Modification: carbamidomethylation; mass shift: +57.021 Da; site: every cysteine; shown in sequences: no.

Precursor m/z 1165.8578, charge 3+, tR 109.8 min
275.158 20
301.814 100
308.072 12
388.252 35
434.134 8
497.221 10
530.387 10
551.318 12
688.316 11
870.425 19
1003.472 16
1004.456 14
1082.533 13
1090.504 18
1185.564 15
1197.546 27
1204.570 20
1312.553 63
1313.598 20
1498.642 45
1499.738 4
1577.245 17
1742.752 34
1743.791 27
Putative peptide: DPIGGFTSLDSISGVCM(+15.99)PFWDDGSNCLYLAGK, high
Formula: C153H227N37O51S3
Monoisotopic mass: 3494.5469 Da
Mass error: +1.3 ppm
Backbone bonds with an ion: 8 of 31
From protein: Coronin (SMACR_02227, A0A8S8ZN49)
Organism: Sordaria macrospora
Measured neutral mass: 3494.552 Da
Residues whose order the peaks leave open: D1-D10, I12-M17, P18-F19, W20-D21, G23-L27, L29-K32
Assigned peaks:
1498.642 → y13
388.252 → y4
1742.752 → y15
1197.546 → y11
870.425 → b9-H2O
1090.504 → b11
1003.472 → b10
1185.564 → b12-H2O
1082.533 → y10
551.318 → y5
308.072 → int. CM(+15.99)

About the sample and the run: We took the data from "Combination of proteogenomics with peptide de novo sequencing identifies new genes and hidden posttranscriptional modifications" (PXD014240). Sample organism: Sordaria macrospora. Digestion enzyme: trypsin.